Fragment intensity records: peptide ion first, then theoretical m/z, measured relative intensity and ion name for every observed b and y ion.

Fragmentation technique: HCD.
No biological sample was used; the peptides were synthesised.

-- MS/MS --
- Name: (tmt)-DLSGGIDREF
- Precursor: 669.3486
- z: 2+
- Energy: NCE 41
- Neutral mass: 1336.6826
ProductMz              relative abundance [%] assignment
166.086                16                     y1
295.129                3                      y2
345.197                96                     b1
451.230                89                     y3
458.281                28                     b2
522.288                15                     b8++
545.313                22                     b3
566.257                36                     y4
586.809                3                      b9++
602.335                29                     b4
659.356                100                    b5
679.341                2                      y5
736.362                3                      y6
772.440                21                     b6
793.384                7                      y7
880.416                9                      y8
887.467                22                     b7
993.500                24                     y9

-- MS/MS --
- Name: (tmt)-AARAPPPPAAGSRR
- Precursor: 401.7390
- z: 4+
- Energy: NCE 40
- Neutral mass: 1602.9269
ProductMz              relative abundance [%] assignment
175.119                29                     y1
264.676                26                     b3++
300.195                100                    b4++
301.207                10                     b1
348.721                38                     b5++
357.704                14                     y7++
372.244                6                      b2
397.248                7                      b6++
406.230                15                     y8++
445.774                6                      b7++
454.757                7                      y9++
546.311                3                      y5
617.348                4                      y6
637.364                3                      b12++
714.401                4                      y7

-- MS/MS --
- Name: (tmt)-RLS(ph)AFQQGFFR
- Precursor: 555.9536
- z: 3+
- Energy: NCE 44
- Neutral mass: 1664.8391
ProductMz              relative abundance [%] assignment
175.119                100                    y1
193.639                70                     b1++
250.181                8                      b2++
322.187                23                     y2
333.681                6                      b3++
386.271                21                     b1
469.256                12                     y3
499.355                4                      b2
506.763                5                      b6++
526.277                61                     y4
654.336                34                     y5
782.394                21                     y6
929.463                8                      y7
1000.500               5                      y8

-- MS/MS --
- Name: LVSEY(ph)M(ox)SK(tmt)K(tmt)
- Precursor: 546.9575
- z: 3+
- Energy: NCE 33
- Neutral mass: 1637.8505
ProductMz              relative abundance [%] assignment
213.160                18                     b2
300.192                2                      b3
367.270                4                      y2++
376.276                11                     y1
410.786                12                     y3++
484.304                10                     y4++
605.819                22                     y5++
670.340                10                     y6++
713.856                100                    y7++
763.391                7                      y8++